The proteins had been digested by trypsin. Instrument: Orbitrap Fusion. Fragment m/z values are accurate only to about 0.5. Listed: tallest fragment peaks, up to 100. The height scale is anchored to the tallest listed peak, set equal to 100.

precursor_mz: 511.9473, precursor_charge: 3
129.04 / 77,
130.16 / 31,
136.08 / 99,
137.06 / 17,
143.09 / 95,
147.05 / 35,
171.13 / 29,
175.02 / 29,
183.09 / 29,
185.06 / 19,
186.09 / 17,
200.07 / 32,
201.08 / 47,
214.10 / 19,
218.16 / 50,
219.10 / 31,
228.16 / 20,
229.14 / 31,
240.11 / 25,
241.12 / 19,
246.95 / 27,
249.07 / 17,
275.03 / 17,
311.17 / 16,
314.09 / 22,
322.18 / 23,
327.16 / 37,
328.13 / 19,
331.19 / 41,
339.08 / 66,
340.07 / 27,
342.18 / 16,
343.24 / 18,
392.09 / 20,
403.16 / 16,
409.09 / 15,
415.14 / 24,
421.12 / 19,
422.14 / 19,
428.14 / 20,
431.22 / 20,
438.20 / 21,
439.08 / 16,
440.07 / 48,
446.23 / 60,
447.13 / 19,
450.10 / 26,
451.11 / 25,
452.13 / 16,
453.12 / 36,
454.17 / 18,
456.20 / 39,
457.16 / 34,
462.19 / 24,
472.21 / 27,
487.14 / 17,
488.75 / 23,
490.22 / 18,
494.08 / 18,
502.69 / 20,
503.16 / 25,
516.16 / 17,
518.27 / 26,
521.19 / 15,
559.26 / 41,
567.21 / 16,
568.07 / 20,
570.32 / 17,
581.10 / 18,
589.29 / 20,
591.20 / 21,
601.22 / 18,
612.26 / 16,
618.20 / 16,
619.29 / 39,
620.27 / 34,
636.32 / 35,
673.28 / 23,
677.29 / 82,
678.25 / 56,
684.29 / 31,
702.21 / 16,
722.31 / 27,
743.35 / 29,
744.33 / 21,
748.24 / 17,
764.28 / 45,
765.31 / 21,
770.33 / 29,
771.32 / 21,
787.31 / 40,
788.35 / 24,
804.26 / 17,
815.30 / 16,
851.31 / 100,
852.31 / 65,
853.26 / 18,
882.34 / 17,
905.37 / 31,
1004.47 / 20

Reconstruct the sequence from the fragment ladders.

With a charge of 3+, the precursor at m/z 511.9473 amounts to 1532.820 Da as a neutral molecule.

y series read C-terminus first; origin at water plus a proton (19.018):
y1 147.05: +128.03 = K/Q
y2 218.16: +71.11 = A
y3 331.19: +113.03 = L/I
y4 446.23: +115.04 = D
y5 559.26: +113.03 = L/I
y6 673.28: +114.02 = N
y7 787.31: +114.03 = N
From: last y ion; to: whole peptide (MH+); difference: 746.52 = a gap (residues unknown)

b ions: N-terminus first, starting mass one proton (1.007):
b2 228.16: +227.15 = a gap that could be A + R, or K/Q + V, or L/I + N
b3 327.16: +99.00 = V
b4 456.20: +129.04 = E
b5 619.29: +163.09 = Y

Between the cleavages of b 619.29 and y 787.31, by the precursor mass: 128.23 = K/Q

Partial sequence: <227.15>VEY(K/Q)NNLDLA(K/Q). L stands for leucine or isoleucine, which have the same mass.

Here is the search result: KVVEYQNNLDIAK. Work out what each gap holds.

227.15: KV, 227.163 by calculation
The peptide's calculated mass is 1532.820 Da.

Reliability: 0.99
Explained peaks: y1-18 = 129.04; Imm-Y = 136.08; y1 = 147.05; a2 or y2-18 = 200.07; y2 = 218.16; b2 = 228.16; b3 = 327.16; y3 = 331.19; b7(2+) = 431.22; b4-18 = 438.20; y4 = 446.23; y4 iso1 = 447.13; b4 = 456.20; y5 = 559.26; b5 = 619.29; y6 = 673.28; y7 = 787.31; y7 iso1 = 788.35